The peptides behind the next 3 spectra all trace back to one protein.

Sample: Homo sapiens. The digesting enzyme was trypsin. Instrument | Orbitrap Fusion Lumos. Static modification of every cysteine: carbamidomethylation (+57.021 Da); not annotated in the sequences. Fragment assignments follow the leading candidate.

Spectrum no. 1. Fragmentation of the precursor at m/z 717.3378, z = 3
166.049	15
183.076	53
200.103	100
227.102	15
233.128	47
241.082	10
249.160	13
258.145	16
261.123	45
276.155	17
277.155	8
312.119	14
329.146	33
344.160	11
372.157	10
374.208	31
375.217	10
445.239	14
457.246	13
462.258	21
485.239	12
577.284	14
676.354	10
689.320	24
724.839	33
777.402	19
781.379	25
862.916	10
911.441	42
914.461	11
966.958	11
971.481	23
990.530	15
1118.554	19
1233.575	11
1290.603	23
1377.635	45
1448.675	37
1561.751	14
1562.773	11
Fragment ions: y2 = 276.155 | y4 = 462.258 | y5 = 577.284 | y6 = 676.354 | y7 = 777.402 | y8 = 914.461 | y9 = 971.481 | y10 = 1118.554 | y11 = 1233.575 | y12 = 1290.603 | y13 = 1377.635 | y13^2 = 689.320 | y14 = 1448.675 | y14^2 = 724.839 | y15 = 1561.751 | y15^2 = 781.379 | y16^2 = 862.916 | y17^2 = 911.441 | b2 = 200.103 | b3 = 329.146 | y2-18 = 258.145 | y18-18^2 = 966.958 | b2-17 = 183.076 | b3-17 = 312.119 | internal EP = 227.102 | internal PY-28 = 233.128 | internal YL-28 = 249.160 | internal PY = 261.123 | internal YL = 277.155 | internal PYL = 374.208
Suggested sequence: AQEPYLASGDFGHTVDSVEK
Assignment confidence: 0.99

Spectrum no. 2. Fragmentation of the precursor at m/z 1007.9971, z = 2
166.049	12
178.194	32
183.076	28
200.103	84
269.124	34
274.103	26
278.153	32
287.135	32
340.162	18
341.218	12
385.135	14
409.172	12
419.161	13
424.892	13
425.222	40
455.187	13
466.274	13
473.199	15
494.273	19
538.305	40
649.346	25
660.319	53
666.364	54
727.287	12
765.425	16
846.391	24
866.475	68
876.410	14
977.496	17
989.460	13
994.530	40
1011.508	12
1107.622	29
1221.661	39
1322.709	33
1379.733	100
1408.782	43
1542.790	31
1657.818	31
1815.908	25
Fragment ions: y2 = 278.153 | y3 = 425.222 | y4 = 538.305 | y5 = 666.364 | y6 = 765.425 | y7 = 866.475 | y8 = 994.530 | y9 = 1107.622 | y10 = 1221.661 | y11 = 1322.709 | y12 = 1379.733 | y13 = 1542.790 | y14 = 1657.818 | y16 = 1815.908 | b2 = 200.103 | b3 = 287.135 | b5 = 473.199 | y5-17 = 649.346 | y8-17 = 977.496 | b2-17 = 183.076 | b3-18 = 269.124 | b4-18 = 340.162 | b5-18 = 455.187 | internal SAD = 274.103 | internal VQL = 341.218
Suggested sequence: AQSADYGTNLQTVQLFMK
Assignment confidence: 0.99

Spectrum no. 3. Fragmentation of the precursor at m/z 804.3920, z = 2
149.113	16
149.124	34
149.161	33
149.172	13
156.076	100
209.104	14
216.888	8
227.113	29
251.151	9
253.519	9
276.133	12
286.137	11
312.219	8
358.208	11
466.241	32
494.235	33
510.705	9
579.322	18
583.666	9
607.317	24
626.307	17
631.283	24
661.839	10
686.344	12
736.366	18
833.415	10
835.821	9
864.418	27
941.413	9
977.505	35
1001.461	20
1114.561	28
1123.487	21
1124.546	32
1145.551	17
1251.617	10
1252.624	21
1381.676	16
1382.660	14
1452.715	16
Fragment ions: y1 = 156.076 | y2 = 227.113 | y5 = 631.283 | y8 = 1001.461 | y9 = 1114.561 | y10 = 1251.617 | y10^2 = 626.307 | y11^2 = 661.839 | b3 = 286.137 | b5 = 494.235 | b6 = 607.317 | b7 = 736.366 | b8 = 864.418 | b9 = 977.505 | b11 = 1252.624 | b12 = 1381.676 | b13 = 1452.715 | y2-18 = 209.104 | a5 = 466.241 | a6 = 579.322 | internal HL = 251.151 | internal FQ = 276.133
Suggested sequence: GLDAHLEQIFQEAH
Assignment confidence: 0.99

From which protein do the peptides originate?
Spectrin beta chain, erythrocytic (SPTB, P11277).